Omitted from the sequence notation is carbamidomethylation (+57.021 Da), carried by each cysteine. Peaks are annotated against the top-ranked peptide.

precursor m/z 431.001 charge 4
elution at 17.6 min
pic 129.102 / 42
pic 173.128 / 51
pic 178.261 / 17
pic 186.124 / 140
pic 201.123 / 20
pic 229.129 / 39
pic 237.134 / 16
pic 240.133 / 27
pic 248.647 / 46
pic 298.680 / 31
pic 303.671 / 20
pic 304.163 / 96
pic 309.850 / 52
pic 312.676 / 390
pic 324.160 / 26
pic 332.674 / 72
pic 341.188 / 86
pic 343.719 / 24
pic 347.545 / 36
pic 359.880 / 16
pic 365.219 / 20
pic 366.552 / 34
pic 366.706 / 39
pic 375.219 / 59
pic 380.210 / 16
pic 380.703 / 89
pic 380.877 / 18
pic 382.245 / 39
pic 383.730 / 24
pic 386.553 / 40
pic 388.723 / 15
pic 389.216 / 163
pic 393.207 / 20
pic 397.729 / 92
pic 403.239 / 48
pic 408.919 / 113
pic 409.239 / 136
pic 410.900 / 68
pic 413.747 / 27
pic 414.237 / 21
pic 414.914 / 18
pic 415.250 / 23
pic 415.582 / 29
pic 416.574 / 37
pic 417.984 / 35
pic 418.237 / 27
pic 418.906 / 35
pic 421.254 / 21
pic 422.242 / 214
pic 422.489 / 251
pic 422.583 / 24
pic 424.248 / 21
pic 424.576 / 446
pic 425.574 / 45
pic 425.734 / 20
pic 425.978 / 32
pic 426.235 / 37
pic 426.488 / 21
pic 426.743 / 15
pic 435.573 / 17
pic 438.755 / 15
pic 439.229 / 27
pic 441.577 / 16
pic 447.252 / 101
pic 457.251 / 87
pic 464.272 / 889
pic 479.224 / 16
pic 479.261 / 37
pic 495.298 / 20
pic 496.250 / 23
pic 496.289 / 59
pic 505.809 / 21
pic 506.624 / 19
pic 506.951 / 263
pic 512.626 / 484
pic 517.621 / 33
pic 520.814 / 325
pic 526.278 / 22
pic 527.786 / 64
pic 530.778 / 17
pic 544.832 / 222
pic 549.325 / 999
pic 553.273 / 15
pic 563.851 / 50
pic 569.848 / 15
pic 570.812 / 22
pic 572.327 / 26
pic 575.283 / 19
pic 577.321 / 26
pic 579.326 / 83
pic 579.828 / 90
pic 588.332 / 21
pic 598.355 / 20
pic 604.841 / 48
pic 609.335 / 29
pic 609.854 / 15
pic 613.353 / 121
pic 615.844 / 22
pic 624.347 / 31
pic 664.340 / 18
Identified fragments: 457.251 [y_4+] | 229.129 [y_4++] | 413.747 [y_7++] | 464.272 [y_8++] | 309.850 [y_8+++] | 520.814 [y_9++] | 347.545 [y_9+++] | 549.325 [y_10++] | 366.552 [y_10+++] | 613.353 [y_11++] | 409.239 [y_11+++] | 447.252 [y_12+++] | 512.626 [y_14+++] | 186.124 [b_2+] | 382.245 [b_4+] | 496.289 [b_5+] | 248.647 [b_5++] | 624.347 [b_6+] | 312.676 [b_6++] | 341.188 [b_7++] | 397.729 [b_8++] | 604.841 [y_11-NH3++] | 365.219 [b_4-NH3+] | 479.261 [b_5-NH3+] | 240.133 [b_5-NH3++] | 303.671 [b_6-H2O++] | 304.163 [b_6-NH3++] | 664.340 [b_7-NH3+] | 332.674 [b_7-NH3++] | 388.723 [b_8-H2O++] | 389.216 [b_8-NH3++] | 426.743 [precursor-NH3++++] | 439.229 [int(PVNQ)] | 496.250 [int(PVNQG)] | 609.335 [int(PVNQGI)]
Match: GKPVNQGITQLKPARN, 0.99
Modifications: none | Chemical formula: C74H129N25O22 | Bonds covered: 8 of 15 | Protein: Ribosomal protein L15 (CHLRE_02g091100v5, A0A2K3E189) | Protein positions: 110-125 | Measured neutral mass: 1719.975 Da

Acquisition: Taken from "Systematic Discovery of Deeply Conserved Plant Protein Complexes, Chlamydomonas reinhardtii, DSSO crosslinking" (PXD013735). Sample: Chlamydomonas reinhardtii. Native lysate fractionated on BioSep SEC-s-4000; fractions crosslinked with 0.5 mM DSSO for 1 h, ultrafiltered, reduced/alkylated, digested with trypsin or chymotrypsin, C18 desalted; Orbitrap Fusion Lumos, 135 min data-dependent MS2 (CID) and MS3 (HCD) crosslink method. Experimental condition: run type: fraction series; strain: UTEX 90; material: whole-cell native extract; treatment: DSSO crosslinking (0.5 mM, 1 hour); extract: size exclusion chromatography fraction of native extract; fraction: SEC fraction 6. The proteins had been digested by chymotrypsin. Instrument: Orbitrap Fusion Lumos (fragmentation by CID).